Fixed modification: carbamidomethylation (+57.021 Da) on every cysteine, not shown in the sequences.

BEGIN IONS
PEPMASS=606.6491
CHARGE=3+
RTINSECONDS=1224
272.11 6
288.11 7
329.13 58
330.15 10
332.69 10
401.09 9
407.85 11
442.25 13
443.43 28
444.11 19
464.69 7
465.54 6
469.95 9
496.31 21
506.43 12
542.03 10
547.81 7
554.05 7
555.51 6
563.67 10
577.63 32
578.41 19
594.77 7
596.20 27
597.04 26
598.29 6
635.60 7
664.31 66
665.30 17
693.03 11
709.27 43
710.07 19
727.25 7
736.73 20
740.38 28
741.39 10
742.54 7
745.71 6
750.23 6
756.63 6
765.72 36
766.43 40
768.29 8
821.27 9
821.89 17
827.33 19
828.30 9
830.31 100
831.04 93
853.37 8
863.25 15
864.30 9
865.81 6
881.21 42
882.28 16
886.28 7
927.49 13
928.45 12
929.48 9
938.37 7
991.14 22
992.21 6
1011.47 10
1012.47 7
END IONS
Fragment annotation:
ion	m/z
b_3	288.11
b_4	401.09
b_9(2+)	496.31
y_14(3+)	554.05
b_10(2+) or y_15(3+)	577.63
y_11(2+)	635.60
y_6	664.31
y_6+i	665.30
y_12(2+)	709.27
y_13(2+)	765.72
y_7	827.33
y_7+i	828.30
y_14(2+)	830.31
b_8	863.25
b_8+i	864.30
y_15(2+)	865.81
y_8-NH3	938.37
Best candidate: SAEIFDVTKYPTATFK
Est. probability: 99%
PTMs: none | Calculated monoisotopic mass: 1816.9247 Da | Mass error: +0.4 ppm | Bonds covered: 8 of 15 | Residues the ladder does not order: D6-T8, P11-K16

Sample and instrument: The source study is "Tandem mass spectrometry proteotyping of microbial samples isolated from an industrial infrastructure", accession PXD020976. Enzyme: trypsin. Spectra from LTQ Orbitrap. Low-resolution MS/MS; allow 0.5 m/z on fragment masses.